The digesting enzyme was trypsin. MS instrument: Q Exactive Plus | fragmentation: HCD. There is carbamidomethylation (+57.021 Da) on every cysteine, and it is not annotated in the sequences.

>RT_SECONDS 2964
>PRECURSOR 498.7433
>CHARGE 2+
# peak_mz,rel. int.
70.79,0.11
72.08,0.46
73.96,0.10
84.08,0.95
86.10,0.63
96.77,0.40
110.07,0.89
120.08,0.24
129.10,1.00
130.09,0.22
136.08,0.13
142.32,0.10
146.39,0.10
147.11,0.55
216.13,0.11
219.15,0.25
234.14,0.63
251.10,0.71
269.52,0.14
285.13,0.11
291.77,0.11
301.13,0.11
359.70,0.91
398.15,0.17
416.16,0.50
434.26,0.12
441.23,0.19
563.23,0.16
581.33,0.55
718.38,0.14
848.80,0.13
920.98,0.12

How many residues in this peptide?
Number of residues: 8.

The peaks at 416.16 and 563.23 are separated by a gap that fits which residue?
The distance between the peaks is 147.07, which fits the residue mass of phenylalanine (F), 147.07.

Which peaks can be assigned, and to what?
147.11 -> y1 +K; 234.14 -> y2 +S; 434.26 -> y4 +TV; 581.33 -> y5 +F; 718.38 -> y6 +H; 359.70 -> y6^2; 441.23 -> y7^2 +Y; 416.16 -> b3 +DYH; 563.23 -> b4 +F; 129.10 -> y1-H2O; 130.09 -> y1-NH3; 216.13 -> y2-H2O; 398.15 -> b3-H2O; 251.10 -> a2; 285.13 -> int HF; 301.13 -> int YH; 72.08 -> imm(V); 84.08 -> imm(K-NH3); 110.07 -> imm(H); 120.08 -> imm(F); 136.08 -> imm(Y)

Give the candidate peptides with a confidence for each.
DYHFTVSK
Conf.: very high, 99%

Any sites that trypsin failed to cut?
None.

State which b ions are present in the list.
b3 and b4.

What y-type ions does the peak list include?
y1, y2, y4, y5, y6 and y7.

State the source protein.
Uncharacterized protein YoeB (yoeB, O34841, Bacillus subtilis), residues 106 to 113.